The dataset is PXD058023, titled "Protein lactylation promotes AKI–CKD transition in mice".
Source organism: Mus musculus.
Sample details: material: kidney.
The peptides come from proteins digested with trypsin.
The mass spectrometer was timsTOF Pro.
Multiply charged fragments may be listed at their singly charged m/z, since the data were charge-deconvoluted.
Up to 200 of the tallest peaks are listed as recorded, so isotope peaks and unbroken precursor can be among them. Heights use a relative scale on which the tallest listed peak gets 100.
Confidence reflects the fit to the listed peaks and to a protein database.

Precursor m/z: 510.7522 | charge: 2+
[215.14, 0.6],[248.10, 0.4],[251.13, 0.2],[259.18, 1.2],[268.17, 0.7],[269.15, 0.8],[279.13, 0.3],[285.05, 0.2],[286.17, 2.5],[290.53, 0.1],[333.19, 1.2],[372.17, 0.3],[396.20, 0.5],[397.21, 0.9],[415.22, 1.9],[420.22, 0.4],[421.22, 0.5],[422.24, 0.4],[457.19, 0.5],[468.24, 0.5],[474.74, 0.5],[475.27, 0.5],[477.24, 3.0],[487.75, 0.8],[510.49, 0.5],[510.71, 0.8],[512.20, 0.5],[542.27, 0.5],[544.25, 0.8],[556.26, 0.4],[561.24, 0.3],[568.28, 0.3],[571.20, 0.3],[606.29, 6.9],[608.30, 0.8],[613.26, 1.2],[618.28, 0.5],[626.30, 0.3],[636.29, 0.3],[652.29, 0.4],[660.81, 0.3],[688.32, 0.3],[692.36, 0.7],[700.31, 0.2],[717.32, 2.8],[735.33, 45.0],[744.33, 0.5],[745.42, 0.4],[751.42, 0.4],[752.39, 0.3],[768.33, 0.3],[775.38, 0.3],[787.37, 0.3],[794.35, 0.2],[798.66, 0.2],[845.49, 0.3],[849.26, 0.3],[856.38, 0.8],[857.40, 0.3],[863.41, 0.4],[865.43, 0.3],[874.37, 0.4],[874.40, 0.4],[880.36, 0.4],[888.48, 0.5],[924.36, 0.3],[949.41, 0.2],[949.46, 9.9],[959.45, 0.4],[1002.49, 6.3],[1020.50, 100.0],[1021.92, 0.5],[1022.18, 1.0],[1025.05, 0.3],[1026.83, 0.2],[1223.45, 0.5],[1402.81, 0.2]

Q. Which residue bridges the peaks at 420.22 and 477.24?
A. Peak-to-peak difference 57.02; matches glycine (G), residue mass 57.02.

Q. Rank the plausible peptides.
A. AK[hydroxyisobutyryl]EEGSWK (confidence 0.90)

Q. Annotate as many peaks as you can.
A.
268.17: b(2)-H2O
269.15: b(2)-NH3
286.17: b(2)
333.19: y(2)
397.21: b(3)-H2O
415.22: b(3)
420.22: y(3)
477.24: y(4)
606.29: y(5)
717.32: y(6)-H2O
735.33: y(6)
856.38: b(7)-H2O
949.46: y(7)
1020.50: prec

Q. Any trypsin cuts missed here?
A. None.